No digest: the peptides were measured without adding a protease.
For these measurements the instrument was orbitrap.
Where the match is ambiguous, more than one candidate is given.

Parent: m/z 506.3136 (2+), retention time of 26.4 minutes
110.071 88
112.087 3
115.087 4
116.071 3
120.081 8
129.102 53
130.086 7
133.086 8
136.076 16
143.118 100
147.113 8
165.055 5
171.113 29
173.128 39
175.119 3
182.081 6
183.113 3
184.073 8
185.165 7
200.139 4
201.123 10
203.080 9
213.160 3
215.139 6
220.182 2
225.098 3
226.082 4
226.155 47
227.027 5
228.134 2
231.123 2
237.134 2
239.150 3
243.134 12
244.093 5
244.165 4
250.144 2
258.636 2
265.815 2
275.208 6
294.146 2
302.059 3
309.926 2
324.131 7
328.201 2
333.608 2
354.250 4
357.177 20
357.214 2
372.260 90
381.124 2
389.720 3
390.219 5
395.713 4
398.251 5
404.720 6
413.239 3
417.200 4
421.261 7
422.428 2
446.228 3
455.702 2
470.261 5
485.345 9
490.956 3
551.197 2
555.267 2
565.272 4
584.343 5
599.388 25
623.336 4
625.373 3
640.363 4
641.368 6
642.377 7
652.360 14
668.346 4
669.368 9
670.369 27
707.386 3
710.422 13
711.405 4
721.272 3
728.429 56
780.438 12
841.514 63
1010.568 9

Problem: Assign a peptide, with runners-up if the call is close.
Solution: AVIENLPKK (firm, 99%)

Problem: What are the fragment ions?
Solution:
143.118  a2
372.260  y3
841.514  y7
728.429  y6
129.102  y1-18
226.155  int PK
171.113  b2
599.388  y5
357.177  int IEN
710.422  y6-18
243.134  int IE
485.345  y4
147.113  y1
130.086  y1-17
421.261  y7^2+
185.165  int VI-28
275.208  y2
215.139  int IE-28
470.261  int IENL
244.093  int EN
354.250  y3-18
226.082  int EN-18
623.336  b6-17
711.405  y6-17
640.363  b6
200.139  int NL-28
413.239  b4
213.160  int VI
228.134  int NL

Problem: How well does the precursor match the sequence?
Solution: Calculated m/z: 506.3135; error: +0.2 ppm.

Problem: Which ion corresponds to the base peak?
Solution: The peak at m/z 143.118 belongs to a2, i.e. the first 2 residues (AV), charge 1+, minus CO.